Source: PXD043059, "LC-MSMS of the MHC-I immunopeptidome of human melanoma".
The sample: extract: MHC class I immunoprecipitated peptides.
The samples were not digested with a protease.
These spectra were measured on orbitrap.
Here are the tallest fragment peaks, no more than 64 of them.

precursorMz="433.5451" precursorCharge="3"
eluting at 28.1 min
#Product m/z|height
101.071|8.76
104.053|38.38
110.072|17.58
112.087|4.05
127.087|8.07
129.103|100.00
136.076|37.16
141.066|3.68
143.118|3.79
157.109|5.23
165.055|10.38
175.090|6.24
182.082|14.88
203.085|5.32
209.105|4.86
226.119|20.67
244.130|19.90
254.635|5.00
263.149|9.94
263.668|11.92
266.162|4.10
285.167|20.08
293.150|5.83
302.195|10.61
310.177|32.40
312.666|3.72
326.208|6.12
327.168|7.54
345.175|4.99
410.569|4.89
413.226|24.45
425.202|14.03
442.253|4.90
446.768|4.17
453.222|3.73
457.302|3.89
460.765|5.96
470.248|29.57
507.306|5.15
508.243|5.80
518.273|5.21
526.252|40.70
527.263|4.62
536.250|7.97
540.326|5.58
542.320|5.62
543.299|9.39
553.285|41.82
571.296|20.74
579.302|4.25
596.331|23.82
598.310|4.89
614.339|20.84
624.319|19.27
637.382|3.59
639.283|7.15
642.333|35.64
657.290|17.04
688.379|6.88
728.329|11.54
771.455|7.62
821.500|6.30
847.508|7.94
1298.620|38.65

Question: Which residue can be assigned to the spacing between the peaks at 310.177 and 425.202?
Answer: The match is aspartate (D): gap 115.025, residue mass 115.027.

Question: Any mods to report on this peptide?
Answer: No, nothing to report.

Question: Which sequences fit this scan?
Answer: RQQGTAMTDKY
Assignment confidence: 99%

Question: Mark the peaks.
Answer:
y1: 182.082
y2: 310.177
y3: 425.202
y4: 526.252
y5: 657.290
y6: 728.329
b2: 285.167
b3: 413.226
b4: 470.248
b5: 571.296
b6: 642.333
y2-NH3: 293.150
y4-H2O: 508.243
y5-H2O: 639.283
b4-NH3: 453.222
b5-H2O: 553.285
b6-H2O: 624.319
b6-H2O++: 312.666
a4: 442.253
a5: 543.299
a6: 614.339
prec: 1298.620
int. AM-CO: 175.090
int. AM: 203.085
int. DK: 244.130
int. TDK-H2O: 327.168
int. TDK: 345.175
immonium Q: 101.071
immonium M: 104.053
immonium R-NH3: 112.087
immonium Y: 136.076